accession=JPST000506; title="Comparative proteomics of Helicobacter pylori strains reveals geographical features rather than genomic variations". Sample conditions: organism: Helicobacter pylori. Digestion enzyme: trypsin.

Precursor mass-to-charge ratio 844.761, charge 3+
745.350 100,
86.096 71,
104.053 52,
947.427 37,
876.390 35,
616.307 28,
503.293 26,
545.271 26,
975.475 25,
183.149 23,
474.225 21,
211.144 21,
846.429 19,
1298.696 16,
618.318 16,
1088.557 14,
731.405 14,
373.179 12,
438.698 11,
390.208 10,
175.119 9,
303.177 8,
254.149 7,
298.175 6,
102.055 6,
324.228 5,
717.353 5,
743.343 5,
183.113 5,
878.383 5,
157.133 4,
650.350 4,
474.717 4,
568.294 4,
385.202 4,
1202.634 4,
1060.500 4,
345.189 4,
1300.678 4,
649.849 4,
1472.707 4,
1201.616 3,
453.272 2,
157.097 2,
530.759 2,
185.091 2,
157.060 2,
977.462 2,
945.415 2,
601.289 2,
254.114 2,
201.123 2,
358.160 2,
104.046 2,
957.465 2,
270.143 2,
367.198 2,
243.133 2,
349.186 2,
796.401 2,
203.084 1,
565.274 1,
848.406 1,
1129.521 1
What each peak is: 175.119 (y1 +R) | 303.177 (y3 +GA) | 390.208 (y4 +S) | 503.293 (y5 +L) | 618.318 (y6 +D) | 731.405 (y7 +I) | 846.429 (y8 +D) | 975.475 (y9 +E) | 1088.557 (y10 +L) | 1298.696 (y12 +PL) | 649.849 (y12(2+)) | 345.189 (b2 +[iTRAQ4plex]-AE) | 474.225 (b3 +E) | 545.271 (b4 +A) | 616.307 (b5 +A) | 745.350 (b6 +E) | 876.390 (b7 +M) | 947.427 (b8 +A) | 1060.500 (b9 +I) | 373.179 (y4-NH3) | 601.289 (y6-NH3) | 957.465 (y9-H2O) | 1129.521 (b10-H2O) | 717.353 (a6) | 157.097 (int SP-CO) | 183.113 (int IS-H2O) | 183.149 (int PL-CO) | 185.091 (int SP) | 201.123 (int IS) | 203.084 (int MA) | 211.144 (int PL) | 243.133 (int LE) | 298.175 (int SPL) | 324.228 (int PLL) | 358.160 (int LED) | 453.272 (int PLLE) | 568.294 (int PLLED) | 86.096 (Imm-L/I) | 102.055 (Imm-E) | 104.053 (Imm-M) | 650.350 (y12(2+)+i)
Sequence: [iTRAQ4plex]-AEEAAEMAISSPLLEDIDLSGAR (99%)
Molecular formula: C104[13C]3H178N27[15N]O40S
Explained intensity: 90%
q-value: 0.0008
Neutral mass: 2531.261 Da
Stretches of unproven order: A1-E2, P12-L13, G21-A22